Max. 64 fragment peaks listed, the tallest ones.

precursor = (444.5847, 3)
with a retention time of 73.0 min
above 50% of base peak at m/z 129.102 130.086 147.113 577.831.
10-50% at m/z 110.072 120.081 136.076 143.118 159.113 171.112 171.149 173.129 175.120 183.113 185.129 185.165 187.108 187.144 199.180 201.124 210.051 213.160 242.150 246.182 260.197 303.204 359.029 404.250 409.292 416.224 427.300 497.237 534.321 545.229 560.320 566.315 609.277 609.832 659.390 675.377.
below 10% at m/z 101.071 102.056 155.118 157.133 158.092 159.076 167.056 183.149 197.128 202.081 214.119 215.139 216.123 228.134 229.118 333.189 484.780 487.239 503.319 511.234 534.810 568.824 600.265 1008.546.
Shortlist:
#1 LSVREPM[Oxidation]VTGVK (confidence 99%)
PTMs: oxidation on M7 | Chemical formula: C57H102N16O18S | Calculated mass: 1330.7279 Da | Error: +3.3 ppm | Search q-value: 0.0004 | Source protein: ATP synthase subunit alpha, mitochondrial (atp-1, Q9XXK1) | Protein's organism: Caenorhabditis elegans | Neutral mass: 1330.732 Da | Order not fixed by the main ion series: V3-M7
Identified fragments:
- y1 +K, 147.113
- y2 +V, 246.182
- y3 +G, 303.204
- y4 +T, 404.250
- y5 +V, 503.319
- y10(2+), 566.315
- y11(2+) +S, 609.832
- b2 +LS, 201.124
- y1-H2O, 129.102
- y1-NH3, 130.086
- y11-CH4SO(2+), 577.831
- b2-H2O, 183.113
- b6-NH3(2+), 333.189
- a2, 173.129
- imm. E, 102.056

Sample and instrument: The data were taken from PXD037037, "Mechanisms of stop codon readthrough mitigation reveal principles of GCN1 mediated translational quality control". Species in the dataset: Caenorhabditis elegans and Homo sapiens. Digestion was done with trypsin. Setup: Q Exactive HF, HCD.